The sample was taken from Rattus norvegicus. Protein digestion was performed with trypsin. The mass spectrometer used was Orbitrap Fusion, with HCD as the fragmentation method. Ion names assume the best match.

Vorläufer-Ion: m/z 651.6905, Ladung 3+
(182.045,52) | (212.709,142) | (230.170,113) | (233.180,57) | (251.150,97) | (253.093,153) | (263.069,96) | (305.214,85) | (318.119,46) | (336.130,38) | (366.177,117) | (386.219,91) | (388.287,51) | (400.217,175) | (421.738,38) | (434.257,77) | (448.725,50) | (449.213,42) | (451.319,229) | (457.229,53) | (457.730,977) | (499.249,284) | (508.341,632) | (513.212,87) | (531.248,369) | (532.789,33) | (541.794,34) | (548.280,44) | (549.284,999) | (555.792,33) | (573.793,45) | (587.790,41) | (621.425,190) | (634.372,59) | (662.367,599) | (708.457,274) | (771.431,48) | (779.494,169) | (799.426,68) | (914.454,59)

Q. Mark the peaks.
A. 251.150: internal LH, 253.093: internal HD, 263.069: internal DM(+15.99), 305.214: tag ion, 366.177: internal DLH, 400.217: b4++, 434.257: b1+, 448.725: b5-H2O++, 451.319: y1+, 457.730: b5++, 508.341: y2+, 513.212: internal LHDM(+15.99), 531.248: b6++, 549.284: b2+, 587.790: b7++, 621.425: y3+, 634.372: a3+, 662.367: b3+, 708.457: y4+, 771.431: a4+, 779.494: y5+, 799.426: b4+, 914.454: b5+

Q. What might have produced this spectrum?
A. (+304.21)-EDLHDM(+15.99)LASLGK(+304.21) [firm]

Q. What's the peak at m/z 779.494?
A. The ion observed at m/z 779.494 is y5+. It represents the last 5 residues (ASLGK), charge 1+.